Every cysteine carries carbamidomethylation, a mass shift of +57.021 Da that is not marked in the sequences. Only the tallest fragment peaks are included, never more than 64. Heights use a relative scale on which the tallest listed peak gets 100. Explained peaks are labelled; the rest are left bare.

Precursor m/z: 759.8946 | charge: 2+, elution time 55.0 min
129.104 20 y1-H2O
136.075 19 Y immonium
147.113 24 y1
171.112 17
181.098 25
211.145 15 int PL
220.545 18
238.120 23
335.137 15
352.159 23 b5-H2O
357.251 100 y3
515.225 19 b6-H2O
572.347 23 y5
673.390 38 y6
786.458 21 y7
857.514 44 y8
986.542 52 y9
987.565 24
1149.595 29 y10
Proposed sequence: GGGPTYEAITSQPLK
Match probability: 99%
Alternatives: none found
PTMs: none
Molecular formula: C67H107N17O23
Calculated mass: 1517.7726 Da
Precursor mass error: +1.4 ppm
Explained intensity: 78%
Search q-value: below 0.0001
Source protein: Phosphoenolpyruvate carboxylase (ppc, Q97QX6)
Protein positions: 603-617
Taxon: Streptococcus pneumoniae
Observed mass: 1517.775 Da
Order not shown by the fragments: G1-T5, S11-Q12, P13-L14

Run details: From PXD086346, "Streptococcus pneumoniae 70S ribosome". Sample: Streptococcus pneumoniae TIGR4. Sample details: strain: TIGR4; material: purified 70S ribosome; extract: in-gel trypsin digest, three gel slices. The proteins had been digested by trypsin. Mass spectrometer: Q Exactive HF.